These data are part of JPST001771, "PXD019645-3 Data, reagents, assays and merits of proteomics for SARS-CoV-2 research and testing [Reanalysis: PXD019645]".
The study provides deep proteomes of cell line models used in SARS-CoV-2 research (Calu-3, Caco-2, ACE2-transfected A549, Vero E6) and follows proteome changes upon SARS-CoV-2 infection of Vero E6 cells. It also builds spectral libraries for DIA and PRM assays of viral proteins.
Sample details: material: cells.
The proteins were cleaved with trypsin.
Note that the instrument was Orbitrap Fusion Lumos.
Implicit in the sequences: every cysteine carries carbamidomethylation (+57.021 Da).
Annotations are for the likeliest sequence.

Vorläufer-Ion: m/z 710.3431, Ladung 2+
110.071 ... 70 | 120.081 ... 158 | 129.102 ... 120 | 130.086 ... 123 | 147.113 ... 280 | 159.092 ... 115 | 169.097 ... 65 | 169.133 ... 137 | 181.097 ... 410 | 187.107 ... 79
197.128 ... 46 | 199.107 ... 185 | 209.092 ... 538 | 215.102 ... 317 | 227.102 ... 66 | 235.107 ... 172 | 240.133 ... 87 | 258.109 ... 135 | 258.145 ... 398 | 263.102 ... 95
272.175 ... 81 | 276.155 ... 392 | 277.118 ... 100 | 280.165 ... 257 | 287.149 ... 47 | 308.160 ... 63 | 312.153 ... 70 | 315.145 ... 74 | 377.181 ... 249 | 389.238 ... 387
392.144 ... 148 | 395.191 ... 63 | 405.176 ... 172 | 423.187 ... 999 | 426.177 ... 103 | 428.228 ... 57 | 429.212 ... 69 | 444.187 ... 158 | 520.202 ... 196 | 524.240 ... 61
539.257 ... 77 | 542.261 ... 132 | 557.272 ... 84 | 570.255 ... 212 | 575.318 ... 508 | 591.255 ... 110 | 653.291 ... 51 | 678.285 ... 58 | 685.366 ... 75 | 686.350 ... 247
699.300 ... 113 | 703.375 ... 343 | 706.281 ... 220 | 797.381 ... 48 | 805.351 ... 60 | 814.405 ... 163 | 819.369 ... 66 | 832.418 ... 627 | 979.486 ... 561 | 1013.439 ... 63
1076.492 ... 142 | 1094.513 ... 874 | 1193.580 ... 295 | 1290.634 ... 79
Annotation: immonium F 120.081; y1-H2O 129.102; y1-NH3 130.086; y1 147.113; immonium W 159.092; internal-PV-CO 169.133; internal-VD-CO 187.107; internal-PV 197.128; a2 199.107; b2-H2O 209.092; internal-VD 215.102; b2 227.102; internal-DF-CO 235.107; internal-EQ 258.109; y2-H2O 258.145; internal-DF 263.102; y2 276.155; internal-FE 277.118; internal-QW-CO 287.149; b3-H2O 308.160; internal-PVD 312.153; internal-QW 315.145; y3 389.238; internal-DFE 392.144; internal-FEQ 405.176; b4-H2O 423.187; internal-EQW-H2O 426.177; internal-QWI 428.228; internal-WIE 429.212; internal-EQW 444.187; internal-DFEQ 520.202; internal-EQWI 557.272; b5-H2O 570.255; y4 575.318; internal-FEQW 591.255; y5-H2O 685.366; y5-NH3 686.350; b6-H2O 699.300; y5 703.375; y6-H2O 814.405; y6 832.418; y7 979.486; b8-H2O 1013.439; y8-H2O 1076.492; y8 1094.513; y9 1193.580; y10 1290.634
Candidate sequences:
1) EPVDFEQWIEK: 0.99
Modified residues: none
Chemical formula: C66H94N14O21
Theoretical neutral mass: 1418.6718 Da
Backbone bonds with an ion: 10 of 10
Precursor neutral mass: 1418.672 Da
Order taken from the database: none